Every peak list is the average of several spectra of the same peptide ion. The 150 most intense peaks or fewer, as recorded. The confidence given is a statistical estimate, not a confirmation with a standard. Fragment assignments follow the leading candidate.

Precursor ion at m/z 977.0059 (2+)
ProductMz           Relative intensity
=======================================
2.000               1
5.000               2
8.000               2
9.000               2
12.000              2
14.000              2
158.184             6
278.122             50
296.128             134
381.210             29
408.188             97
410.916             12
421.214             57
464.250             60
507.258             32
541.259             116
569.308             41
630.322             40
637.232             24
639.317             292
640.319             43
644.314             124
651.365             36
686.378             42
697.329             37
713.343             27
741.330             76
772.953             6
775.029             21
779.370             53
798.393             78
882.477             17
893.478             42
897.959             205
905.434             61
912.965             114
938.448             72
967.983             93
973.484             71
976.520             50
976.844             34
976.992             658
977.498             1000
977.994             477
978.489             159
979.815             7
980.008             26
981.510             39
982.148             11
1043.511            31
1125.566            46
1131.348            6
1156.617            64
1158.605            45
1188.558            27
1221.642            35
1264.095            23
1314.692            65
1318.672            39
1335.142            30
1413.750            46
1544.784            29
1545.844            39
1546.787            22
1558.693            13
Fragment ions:
- 278.122: b3-H2O
- 296.128: b3
- 408.188: y3
- 507.258: y4
- 639.317: b6
- 640.319: b6 13C
- 644.314: y5
- 697.329: y6-H2O
- 779.370: b8-H2O
- 897.959: y17++
- 967.983: prec-H2O++
- 976.992: prec++
- 977.498: prec++ 13C
- 977.994: prec++ 13C2
- 978.489: prec++ 13C3
- 981.510: b10
- 1043.511: y10
- 1125.566: b12
- 1156.617: y11
- 1314.692: y13
- 1413.750: y14
- 1544.784: y15
- 1545.844: b16
Assignment: SAHLMVGTLAGSLAHVTC(+57.02)K - 99%
Modified residues: carbamidomethylation on C18 | Formula: C83H141N25O25S2 | Cleavages seen: 12 of 18 | Order taken from the database: S1-A2, G7-T8, G11-S12, L13-A14, T17-K19

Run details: This sample is of Zea mays origin. The method of fragmentation was CID.